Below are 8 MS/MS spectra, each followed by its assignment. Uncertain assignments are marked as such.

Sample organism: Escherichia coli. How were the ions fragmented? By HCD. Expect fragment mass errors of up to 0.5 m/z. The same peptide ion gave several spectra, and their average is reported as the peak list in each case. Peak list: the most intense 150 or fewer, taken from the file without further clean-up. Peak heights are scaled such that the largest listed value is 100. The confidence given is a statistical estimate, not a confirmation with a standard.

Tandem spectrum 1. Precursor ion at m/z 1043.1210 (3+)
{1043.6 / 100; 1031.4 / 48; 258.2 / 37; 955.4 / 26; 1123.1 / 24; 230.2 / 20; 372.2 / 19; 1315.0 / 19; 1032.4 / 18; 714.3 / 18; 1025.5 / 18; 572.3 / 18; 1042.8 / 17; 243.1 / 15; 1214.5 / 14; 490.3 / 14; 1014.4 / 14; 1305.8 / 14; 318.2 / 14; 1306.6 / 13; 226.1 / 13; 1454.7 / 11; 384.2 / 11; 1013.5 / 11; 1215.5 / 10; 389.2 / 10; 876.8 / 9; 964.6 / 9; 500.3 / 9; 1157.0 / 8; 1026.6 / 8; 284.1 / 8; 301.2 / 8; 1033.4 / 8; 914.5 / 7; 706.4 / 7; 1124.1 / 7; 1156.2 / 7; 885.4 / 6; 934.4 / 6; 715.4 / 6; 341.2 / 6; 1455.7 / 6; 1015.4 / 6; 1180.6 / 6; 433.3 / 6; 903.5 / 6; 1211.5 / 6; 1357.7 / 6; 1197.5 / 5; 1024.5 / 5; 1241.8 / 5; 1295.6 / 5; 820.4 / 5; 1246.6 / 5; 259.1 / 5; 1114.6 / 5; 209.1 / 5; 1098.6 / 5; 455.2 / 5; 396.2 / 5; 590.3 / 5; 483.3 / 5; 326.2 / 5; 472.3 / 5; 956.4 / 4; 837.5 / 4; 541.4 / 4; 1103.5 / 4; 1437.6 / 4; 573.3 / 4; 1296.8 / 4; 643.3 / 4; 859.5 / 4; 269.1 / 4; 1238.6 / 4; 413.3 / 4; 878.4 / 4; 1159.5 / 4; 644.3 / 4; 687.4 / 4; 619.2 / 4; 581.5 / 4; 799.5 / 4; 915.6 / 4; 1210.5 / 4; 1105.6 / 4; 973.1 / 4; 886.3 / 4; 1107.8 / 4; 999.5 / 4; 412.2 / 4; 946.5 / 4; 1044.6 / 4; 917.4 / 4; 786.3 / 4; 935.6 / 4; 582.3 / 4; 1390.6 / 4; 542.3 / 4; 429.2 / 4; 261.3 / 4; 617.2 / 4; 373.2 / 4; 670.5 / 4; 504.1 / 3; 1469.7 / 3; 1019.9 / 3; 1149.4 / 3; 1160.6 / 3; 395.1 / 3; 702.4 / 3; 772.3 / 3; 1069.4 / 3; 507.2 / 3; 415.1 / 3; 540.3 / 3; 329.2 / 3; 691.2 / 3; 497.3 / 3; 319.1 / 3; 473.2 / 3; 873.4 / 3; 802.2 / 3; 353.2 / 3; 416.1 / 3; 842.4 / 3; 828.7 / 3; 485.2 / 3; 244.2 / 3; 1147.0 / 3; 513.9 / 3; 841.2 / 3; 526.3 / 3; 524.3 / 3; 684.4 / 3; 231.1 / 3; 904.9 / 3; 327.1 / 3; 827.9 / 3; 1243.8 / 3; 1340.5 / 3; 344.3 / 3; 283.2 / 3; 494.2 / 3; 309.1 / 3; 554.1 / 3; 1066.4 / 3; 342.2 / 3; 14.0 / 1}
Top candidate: AWNQPGNN(+0.98)GQDRDPWGSSKPGGNSEGN(+0.98)GNK - strong, 95%
Assignments:
m/z 261.3: y2
m/z 318.2: y3
m/z 433.3: y4
m/z 490.3: y5
m/z 619.2: y6
m/z 706.4: y7
m/z 820.4: y8
m/z 934.4: y10
m/z 1031.4: y11
m/z 1159.5: y12
m/z 1246.6: y13
m/z 1390.6: y15
m/z 837.5: y17^2
m/z 973.1: y19^2
m/z 1123.1: y22^2
m/z 1180.6: y23^2
m/z 1315.0: y26^2
m/z 258.2: b2
m/z 372.2: b3
m/z 500.3: b4
m/z 670.5: b12^2
m/z 1454.7: b13
m/z 1211.5: b23^2
m/z 243.1: y2-H2O
m/z 301.2: y3-NH3
m/z 917.4: y10-NH3
m/z 1013.5: y11-H2O
m/z 1014.4: y11-NH3
m/z 1437.6: b13-NH3
m/z 230.2: a2
m/z 373.2: b3 13C
m/z 935.6: y10 13C
m/z 1015.4: y11-NH3 13C
m/z 1032.4: y11 13C
m/z 1160.6: y12 13C
m/z 1455.7: b13 13C

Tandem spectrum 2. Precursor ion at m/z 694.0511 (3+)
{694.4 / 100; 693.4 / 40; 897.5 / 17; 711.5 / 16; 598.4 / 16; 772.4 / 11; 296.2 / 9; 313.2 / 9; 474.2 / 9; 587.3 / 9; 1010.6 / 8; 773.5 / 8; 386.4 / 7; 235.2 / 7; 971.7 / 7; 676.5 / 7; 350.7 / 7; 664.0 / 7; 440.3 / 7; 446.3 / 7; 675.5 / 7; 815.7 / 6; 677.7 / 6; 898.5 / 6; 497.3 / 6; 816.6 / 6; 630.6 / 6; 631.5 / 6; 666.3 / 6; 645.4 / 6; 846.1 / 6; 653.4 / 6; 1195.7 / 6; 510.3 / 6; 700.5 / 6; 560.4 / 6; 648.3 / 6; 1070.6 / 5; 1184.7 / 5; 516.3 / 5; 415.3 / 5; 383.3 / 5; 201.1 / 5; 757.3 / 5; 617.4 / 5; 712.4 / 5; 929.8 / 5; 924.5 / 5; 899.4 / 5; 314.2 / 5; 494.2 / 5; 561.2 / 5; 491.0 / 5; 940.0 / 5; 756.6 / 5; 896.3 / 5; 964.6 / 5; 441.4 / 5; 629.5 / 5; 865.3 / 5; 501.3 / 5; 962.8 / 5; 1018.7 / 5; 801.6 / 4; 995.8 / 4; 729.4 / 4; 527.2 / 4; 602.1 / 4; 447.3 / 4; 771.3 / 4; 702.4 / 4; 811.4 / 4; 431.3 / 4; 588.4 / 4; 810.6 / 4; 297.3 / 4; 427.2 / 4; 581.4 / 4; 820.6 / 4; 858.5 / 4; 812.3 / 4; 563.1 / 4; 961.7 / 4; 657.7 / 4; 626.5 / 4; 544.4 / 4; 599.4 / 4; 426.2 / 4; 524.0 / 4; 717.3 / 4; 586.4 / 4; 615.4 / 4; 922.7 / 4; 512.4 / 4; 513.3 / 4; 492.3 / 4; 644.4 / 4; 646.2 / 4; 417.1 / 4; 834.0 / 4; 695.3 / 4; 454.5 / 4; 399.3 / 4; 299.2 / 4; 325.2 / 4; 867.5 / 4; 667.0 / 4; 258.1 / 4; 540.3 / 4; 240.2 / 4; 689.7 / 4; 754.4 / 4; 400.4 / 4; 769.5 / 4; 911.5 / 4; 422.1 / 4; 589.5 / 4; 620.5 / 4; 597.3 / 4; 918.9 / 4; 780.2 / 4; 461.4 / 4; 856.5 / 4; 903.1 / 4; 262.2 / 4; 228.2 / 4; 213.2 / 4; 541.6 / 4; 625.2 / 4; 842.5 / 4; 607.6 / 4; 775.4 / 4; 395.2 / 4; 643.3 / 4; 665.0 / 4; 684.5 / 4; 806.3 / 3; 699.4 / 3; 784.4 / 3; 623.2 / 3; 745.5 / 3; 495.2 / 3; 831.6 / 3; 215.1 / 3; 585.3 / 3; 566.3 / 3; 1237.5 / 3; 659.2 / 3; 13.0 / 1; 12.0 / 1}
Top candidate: ITVLGC(+57.02)GALGQLWLTAL(+6.02)C(+57.02)K - very strong, 99%
Assignments:
m/z 426.2: y3
m/z 497.3: y4
m/z 598.4: y5
m/z 711.5: y6
m/z 897.5: y7
m/z 1010.6: y8
m/z 1195.7: y10
m/z 215.1: b2
m/z 427.2: b4
m/z 644.4: b6
m/z 772.4: b8
m/z 1070.6: b11
m/z 296.2: b3-H2O
m/z 754.4: b8-H2O
m/z 867.5: b9-H2O
m/z 676.5: b13-H2O^2
m/z 599.4: y5 13C
m/z 712.4: y6 13C
m/z 898.5: y7 13C

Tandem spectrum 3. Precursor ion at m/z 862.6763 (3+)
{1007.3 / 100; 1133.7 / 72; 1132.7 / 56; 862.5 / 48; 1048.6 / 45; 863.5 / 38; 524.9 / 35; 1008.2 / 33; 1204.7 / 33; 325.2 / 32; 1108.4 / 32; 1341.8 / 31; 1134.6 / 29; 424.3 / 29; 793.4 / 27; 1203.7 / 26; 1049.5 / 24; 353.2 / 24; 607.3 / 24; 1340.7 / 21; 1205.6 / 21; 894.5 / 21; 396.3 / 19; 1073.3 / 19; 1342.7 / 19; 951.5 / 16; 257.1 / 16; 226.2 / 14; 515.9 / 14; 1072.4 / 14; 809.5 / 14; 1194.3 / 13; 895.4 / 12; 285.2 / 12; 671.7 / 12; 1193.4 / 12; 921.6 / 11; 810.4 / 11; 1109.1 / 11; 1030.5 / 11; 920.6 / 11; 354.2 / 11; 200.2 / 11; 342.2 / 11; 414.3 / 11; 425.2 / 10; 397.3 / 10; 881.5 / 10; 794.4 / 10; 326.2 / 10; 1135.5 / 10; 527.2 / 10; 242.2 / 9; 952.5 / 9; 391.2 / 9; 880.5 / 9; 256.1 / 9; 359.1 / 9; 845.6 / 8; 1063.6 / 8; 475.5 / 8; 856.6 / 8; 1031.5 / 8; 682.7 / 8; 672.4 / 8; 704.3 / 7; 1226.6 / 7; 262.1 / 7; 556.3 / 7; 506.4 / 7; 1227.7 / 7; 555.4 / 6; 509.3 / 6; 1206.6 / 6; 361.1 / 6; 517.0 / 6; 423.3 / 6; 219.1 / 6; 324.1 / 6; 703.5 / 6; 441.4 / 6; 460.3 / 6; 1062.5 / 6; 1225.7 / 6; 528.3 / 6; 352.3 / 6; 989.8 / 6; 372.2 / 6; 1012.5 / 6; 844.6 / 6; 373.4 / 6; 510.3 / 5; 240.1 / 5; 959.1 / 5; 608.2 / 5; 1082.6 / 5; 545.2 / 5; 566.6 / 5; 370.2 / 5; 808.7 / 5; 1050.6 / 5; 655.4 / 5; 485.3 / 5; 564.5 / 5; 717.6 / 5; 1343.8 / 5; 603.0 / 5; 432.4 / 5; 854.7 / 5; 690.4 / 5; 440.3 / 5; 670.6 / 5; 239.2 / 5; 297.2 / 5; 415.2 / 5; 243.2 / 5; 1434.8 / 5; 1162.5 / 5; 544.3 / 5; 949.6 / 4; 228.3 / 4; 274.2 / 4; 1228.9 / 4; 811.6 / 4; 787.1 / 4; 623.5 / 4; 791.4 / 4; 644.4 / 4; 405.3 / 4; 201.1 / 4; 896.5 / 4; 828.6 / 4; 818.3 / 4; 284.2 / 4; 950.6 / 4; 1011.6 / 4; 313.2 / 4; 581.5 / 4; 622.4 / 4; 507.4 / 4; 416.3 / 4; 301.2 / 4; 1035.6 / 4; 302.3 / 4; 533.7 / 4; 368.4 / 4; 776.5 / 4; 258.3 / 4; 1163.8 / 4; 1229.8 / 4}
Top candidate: GGN(+0.98)MVDQDWMDSSNPGTWTDESR - strong, 90%; alternatively GGNMVDQDWMDSSN(+0.98)PGTWTDESR - very weak, 5%
Localization is not certain.
Assignments for the first candidate:
m/z 262.1: y2
m/z 391.2: y3
m/z 506.4: y4
m/z 607.3: y5
m/z 793.4: y6
m/z 894.5: y7
m/z 951.5: y8
m/z 1048.6: y9
m/z 524.9: y9^2
m/z 1162.5: y10
m/z 361.1: b4
m/z 460.3: b5
m/z 703.5: b7
m/z 1030.5: y9-H2O
m/z 809.5: b15-H2O^2
m/z 608.2: y5 13C
m/z 794.4: y6 13C
m/z 895.4: y7 13C
m/z 952.5: y8 13C
m/z 1031.5: y9-H2O 13C
m/z 1049.5: y9 13C

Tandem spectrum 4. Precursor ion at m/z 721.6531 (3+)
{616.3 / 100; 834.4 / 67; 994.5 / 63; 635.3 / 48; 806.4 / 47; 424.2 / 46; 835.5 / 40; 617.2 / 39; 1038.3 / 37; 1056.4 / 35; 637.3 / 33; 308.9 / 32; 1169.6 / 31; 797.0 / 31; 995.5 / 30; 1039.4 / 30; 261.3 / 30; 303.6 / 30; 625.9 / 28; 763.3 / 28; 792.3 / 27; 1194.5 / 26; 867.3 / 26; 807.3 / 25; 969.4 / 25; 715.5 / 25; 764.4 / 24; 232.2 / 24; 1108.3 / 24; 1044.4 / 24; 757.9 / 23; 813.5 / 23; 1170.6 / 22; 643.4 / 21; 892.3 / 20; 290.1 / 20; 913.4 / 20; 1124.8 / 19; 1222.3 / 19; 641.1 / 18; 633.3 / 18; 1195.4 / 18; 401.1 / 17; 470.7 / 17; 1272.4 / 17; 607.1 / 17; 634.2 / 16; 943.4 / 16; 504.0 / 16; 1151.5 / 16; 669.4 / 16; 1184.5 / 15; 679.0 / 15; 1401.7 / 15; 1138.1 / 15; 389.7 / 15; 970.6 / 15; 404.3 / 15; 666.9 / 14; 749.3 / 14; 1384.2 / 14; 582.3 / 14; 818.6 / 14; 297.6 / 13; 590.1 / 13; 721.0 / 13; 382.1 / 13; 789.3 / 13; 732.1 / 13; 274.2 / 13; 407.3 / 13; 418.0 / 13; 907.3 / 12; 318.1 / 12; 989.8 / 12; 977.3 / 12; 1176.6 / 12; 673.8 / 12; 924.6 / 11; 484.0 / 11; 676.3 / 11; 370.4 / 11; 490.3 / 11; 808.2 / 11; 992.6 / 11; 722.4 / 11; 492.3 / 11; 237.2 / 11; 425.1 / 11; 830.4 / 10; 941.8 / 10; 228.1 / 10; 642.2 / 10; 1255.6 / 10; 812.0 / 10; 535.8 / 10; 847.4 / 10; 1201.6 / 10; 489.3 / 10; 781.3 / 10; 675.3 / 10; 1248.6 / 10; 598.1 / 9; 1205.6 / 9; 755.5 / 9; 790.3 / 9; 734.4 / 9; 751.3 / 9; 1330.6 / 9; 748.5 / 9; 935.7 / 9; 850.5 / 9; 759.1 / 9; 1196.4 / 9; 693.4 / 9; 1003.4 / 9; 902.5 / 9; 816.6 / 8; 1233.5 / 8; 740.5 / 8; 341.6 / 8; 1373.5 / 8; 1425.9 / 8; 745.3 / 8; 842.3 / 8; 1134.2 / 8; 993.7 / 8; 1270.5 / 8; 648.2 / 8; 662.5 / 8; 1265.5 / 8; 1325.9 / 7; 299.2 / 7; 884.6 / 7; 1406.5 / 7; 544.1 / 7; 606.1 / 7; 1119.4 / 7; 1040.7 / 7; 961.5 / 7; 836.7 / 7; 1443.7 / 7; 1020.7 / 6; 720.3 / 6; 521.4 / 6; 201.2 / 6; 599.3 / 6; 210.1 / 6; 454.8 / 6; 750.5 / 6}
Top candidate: HGDN(+0.98)PLNGYSIC(+57.02)AFPDAADK - weak, 55%; alternatively HGDNPLN(+0.98)GYSIC(+57.02)AFPDAADK - weak, 45%
Localization is not certain.
Assignments for the first candidate:
m/z 404.3: y4
m/z 616.3: y6
m/z 308.9: y6^2
m/z 763.3: y7
m/z 834.4: y8
m/z 994.5: y9
m/z 1194.5: y11
m/z 635.3: b6
m/z 749.3: b7
m/z 806.4: b8
m/z 969.4: b9
m/z 1056.4: b10
m/z 1169.6: b11
m/z 745.3: y7-H2O
m/z 789.3: b8-NH3
m/z 1151.5: b11-H2O
m/z 617.2: y6 13C
m/z 750.5: b7 13C
m/z 807.3: b8 13C
m/z 835.5: y8 13C
m/z 995.5: y9 13C
m/z 1170.6: b11 13C
m/z 1195.4: y11 13C

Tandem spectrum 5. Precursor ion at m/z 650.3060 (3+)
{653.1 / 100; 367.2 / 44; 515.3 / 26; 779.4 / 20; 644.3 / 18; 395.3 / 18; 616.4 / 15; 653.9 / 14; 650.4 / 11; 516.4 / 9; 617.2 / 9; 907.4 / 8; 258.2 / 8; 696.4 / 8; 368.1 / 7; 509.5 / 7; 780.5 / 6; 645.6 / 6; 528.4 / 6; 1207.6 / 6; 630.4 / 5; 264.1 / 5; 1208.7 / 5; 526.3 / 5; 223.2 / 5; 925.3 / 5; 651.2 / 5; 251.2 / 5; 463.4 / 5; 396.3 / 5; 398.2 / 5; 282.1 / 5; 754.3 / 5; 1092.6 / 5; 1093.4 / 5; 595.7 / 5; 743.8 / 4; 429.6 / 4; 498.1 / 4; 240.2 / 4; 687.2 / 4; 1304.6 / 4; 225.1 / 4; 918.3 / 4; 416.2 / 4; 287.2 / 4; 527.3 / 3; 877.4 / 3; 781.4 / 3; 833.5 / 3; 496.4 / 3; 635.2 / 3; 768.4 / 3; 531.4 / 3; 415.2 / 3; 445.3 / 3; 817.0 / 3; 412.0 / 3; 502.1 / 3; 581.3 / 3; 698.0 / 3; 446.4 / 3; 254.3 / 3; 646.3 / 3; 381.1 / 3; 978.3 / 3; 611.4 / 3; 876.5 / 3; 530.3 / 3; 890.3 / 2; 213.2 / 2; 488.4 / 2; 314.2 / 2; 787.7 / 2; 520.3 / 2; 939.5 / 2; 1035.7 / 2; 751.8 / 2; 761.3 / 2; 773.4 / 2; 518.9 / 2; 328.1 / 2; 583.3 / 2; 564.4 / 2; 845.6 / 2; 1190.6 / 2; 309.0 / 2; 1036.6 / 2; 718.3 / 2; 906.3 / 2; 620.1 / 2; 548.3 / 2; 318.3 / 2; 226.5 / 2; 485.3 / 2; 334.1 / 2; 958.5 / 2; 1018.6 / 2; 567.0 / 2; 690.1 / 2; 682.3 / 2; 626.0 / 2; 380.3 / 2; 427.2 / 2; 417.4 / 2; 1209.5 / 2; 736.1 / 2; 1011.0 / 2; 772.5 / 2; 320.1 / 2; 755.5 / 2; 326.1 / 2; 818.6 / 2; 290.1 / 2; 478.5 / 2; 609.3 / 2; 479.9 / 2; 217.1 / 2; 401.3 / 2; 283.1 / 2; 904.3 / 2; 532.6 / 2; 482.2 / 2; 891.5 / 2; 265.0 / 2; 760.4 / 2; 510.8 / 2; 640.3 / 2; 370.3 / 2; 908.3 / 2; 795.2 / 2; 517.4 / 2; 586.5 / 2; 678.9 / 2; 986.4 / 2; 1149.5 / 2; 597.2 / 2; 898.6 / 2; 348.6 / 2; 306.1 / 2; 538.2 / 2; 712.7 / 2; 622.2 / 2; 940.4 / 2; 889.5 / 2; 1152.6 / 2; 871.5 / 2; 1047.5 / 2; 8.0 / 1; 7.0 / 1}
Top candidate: Q(-17.03)IGIYSPN(+0.98)GQQYTPQDR - very strong, 99%
Assignments:
m/z 515.3: y4
m/z 616.4: y5
m/z 779.4: y6
m/z 907.4: y7
m/z 1092.6: y9
m/z 1207.6: y10
m/z 1304.6: y11
m/z 653.1: y11^2
m/z 696.4: y12^2
m/z 225.1: b2
m/z 395.3: b4
m/z 264.1: b3-H2O
m/z 367.2: a4
m/z 396.3: b4 13C
m/z 516.4: y4 13C
m/z 780.5: y6 13C
m/z 908.3: y7 13C
m/z 1208.7: y10 13C

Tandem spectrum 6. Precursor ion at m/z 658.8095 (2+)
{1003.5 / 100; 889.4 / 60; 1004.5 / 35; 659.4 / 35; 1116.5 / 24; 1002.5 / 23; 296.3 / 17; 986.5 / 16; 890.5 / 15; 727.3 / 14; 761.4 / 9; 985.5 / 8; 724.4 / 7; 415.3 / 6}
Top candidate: LSINYTYN(+0.98)DGR - strong, 85%
Assignments:
m/z 889.4: y7
m/z 1003.5: y8
m/z 1116.5: y9
m/z 985.5: y8-H2O
m/z 986.5: y8-NH3
m/z 296.3: b3-H2O
m/z 890.5: y7 13C
m/z 1004.5: y8 13C

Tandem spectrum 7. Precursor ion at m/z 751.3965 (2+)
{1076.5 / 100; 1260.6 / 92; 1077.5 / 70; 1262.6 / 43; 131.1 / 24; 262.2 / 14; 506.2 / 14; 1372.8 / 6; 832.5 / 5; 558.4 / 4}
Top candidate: IQAILDQLTDESR - strong, 90%
Assignments:
m/z 262.2: y2
m/z 506.2: y4
m/z 1076.5: y9
m/z 1260.6: y11
m/z 1077.5: y9 13C

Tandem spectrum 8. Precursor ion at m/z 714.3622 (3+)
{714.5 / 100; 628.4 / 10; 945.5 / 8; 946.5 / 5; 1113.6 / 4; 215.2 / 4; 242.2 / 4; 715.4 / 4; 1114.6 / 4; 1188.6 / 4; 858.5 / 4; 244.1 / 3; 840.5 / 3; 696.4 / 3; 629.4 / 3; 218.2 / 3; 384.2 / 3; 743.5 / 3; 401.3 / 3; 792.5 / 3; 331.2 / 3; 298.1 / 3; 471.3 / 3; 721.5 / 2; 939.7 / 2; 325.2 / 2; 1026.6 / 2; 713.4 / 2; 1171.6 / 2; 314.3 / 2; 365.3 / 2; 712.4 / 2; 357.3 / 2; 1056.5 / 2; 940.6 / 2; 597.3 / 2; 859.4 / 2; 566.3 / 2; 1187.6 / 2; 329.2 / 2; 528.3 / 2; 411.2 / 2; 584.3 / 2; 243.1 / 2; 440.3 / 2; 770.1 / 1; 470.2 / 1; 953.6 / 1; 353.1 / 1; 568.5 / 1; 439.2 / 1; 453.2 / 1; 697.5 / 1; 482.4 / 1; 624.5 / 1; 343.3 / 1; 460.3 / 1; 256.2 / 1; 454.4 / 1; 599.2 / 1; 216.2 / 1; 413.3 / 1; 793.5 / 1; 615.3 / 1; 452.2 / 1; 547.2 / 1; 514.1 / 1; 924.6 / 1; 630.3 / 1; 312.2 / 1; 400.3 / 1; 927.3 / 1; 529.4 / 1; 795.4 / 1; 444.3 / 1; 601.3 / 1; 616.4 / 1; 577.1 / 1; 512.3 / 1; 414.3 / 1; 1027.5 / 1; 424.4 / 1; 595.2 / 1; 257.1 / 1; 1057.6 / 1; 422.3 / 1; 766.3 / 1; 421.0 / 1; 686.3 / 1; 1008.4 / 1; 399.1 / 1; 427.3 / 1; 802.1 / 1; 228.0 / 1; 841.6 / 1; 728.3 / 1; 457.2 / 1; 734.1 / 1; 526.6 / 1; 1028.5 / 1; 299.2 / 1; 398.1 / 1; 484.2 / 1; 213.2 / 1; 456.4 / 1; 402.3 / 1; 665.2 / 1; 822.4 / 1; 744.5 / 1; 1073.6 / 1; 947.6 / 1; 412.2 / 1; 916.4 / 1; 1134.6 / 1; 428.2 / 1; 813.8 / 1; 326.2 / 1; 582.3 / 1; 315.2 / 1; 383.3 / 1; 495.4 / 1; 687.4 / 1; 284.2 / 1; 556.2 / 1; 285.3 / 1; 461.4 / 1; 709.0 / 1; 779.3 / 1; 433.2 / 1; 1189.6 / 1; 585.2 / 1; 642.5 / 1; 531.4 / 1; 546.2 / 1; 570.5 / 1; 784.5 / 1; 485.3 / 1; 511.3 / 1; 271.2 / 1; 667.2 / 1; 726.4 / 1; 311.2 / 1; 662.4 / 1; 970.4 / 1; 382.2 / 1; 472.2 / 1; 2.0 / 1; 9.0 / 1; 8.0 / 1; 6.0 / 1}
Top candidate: AALQSLQAGLN(+0.98)QSDDPAEIAK - very strong, 99%
Assignments:
m/z 218.2: y2
m/z 331.2: y3
m/z 460.3: y4
m/z 531.4: y5
m/z 628.4: y6
m/z 743.5: y7
m/z 858.5: y8
m/z 945.5: y9
m/z 1073.6: y10
m/z 1188.6: y11
m/z 779.3: y15^2
m/z 256.2: b3
m/z 384.2: b4
m/z 471.3: b5
m/z 584.3: b6
m/z 840.5: b9
m/z 314.3: y3-NH3
m/z 726.4: y7-NH3
m/z 472.2: b5 13C
m/z 585.2: b6 13C
m/z 629.4: y6 13C
m/z 744.5: y7 13C
m/z 841.6: b9 13C
m/z 859.4: y8 13C
m/z 946.5: y9 13C
m/z 1189.6: y11 13C